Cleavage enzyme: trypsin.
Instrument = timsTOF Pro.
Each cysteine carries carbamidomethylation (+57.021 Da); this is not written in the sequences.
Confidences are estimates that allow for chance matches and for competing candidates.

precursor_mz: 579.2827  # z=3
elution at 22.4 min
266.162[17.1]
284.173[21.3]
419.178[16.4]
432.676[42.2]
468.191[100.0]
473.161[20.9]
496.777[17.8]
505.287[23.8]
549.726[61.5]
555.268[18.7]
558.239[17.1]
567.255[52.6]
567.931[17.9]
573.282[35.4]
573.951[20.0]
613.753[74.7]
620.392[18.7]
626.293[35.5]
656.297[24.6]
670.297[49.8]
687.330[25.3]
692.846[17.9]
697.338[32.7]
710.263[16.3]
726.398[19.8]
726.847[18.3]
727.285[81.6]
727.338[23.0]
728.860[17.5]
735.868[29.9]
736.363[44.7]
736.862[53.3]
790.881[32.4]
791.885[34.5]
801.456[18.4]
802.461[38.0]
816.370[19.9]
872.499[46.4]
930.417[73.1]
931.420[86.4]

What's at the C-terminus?
K, lysine.

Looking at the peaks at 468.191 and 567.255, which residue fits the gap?
Measured gap 99.064 versus residue mass 99.068: a match to valine (V).

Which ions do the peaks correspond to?
284.173,y2
801.456,y6
872.499,y7
505.287,y8^2
735.868,y12^2
468.191,b4
567.255,b5
727.285,b6
432.676,b7^2
549.726,b9^2
613.753,b10^2
670.297,b11^2
726.847,b12^2
266.162,y2-18
496.777,y8-17^2
727.338,y12-17^2
790.881,y13-18^2
710.263,b6-17
573.282,p-18^3
736.363,y12^2 M+1
736.862,y12^2 M+2

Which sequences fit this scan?
HQSDVCHAYQILHK
Reliability: very strong

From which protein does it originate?
Hemoglobinase (EDS130_LOCUS8779, A0A813Y8U2, Adineta ricciae), residues 81 to 94 (shared; other genes: 13).

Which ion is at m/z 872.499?
mz=872.499; ion=y7; description=the last 7 residues (AYQILHK), charge 1+

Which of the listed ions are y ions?
y2, y6, y7, y8 and y12.

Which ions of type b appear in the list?
b4, b5, b6, b7, b9, b10, b11 and b12.